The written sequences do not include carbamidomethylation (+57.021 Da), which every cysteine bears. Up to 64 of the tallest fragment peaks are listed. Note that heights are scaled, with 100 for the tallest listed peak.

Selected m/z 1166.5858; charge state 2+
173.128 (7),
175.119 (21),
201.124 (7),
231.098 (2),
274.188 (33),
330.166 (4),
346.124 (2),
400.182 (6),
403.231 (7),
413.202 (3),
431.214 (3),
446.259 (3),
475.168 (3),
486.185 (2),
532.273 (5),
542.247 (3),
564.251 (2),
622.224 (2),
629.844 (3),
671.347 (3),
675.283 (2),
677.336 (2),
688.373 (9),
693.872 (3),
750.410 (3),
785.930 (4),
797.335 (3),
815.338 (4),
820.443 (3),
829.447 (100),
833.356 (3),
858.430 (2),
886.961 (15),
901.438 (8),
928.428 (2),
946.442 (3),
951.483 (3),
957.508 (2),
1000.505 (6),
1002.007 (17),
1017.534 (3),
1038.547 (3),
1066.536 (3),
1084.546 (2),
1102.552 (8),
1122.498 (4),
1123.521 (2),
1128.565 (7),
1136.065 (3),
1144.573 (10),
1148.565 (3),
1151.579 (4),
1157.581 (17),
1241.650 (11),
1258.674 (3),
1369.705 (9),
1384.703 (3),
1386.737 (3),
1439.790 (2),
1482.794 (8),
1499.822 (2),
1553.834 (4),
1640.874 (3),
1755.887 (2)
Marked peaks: 175.12 [y1 +R], 274.19 [y2 +V], 403.23 [y3 +E], 532.27 [y4 +E], 688.37 [y5 +R], 1017.53 [y8 +VTE], 1258.67 [y10 +LQ], 629.84 [y10++], 1386.74 [y11 +Q], 693.87 [y11++], 1499.82 [y12 +L], 750.41 [y12++], 785.93 [y13++ +A], 829.45 [y14++ +S], 886.96 [y15++ +N[Deamidated]], 951.48 [y16++ +E], 1002.01 [y17++ +T], 1066.54 [y18++ +E], 201.12 [b2 +SL], 330.17 [b3 +E], 431.21 [b4 +T], 675.28 [b6 +EN[Deamidated]], 833.36 [b8 +SA], 946.44 [b9 +L], 671.35 [y5-NH3], 901.44 [y7-NH3], 1000.51 [y8-NH3], 1128.57 [y9-NH3], 1241.65 [y10-NH3], 1369.71 [y11-NH3], 1482.79 [y12-NH3], 1553.83 [y13-NH3], 1640.87 [y14-NH3], 820.44 [y14-H2O++], 1755.89 [y15-NH3], 413.20 [b4-H2O], 542.25 [b5-H2O], 815.34 [b8-H2O], 928.43 [b9-H2O], 173.13 [a2], 1157.58 [parent-H2O++], 231.10 [ET internal], 346.12 [TEN[Deamidated] internal], 475.17 [ETEN[Deamidated] internal]
Best candidate: SLETEN[Deamidated]SALQLQVTEREEVR
Probability: 99%
PTMs: deamidation on N6
Intensity explained: 84%
Bond coverage: 15 of 19
Protein: Lamin-B1 (LMNB1, P20700)
Measured neutral mass: 2331.157 Da
Order not fixed by the main ion series: S1-L2, L11-Q12, V13-E15

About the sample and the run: The material is from Homo sapiens. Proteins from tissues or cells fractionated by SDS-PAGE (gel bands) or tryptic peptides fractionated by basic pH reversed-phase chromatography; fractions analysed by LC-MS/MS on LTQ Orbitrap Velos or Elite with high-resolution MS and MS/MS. Experimental condition: clinical group: histologically normal; time: adult; material: CD4+ T cells; extract: basic reversed-phase peptide fractionation; method: basic reversed-phase fractionation, LTQ Orbitrap Elite; fraction: 21. The digest was prepared with trypsin. Fragmentation | HCD.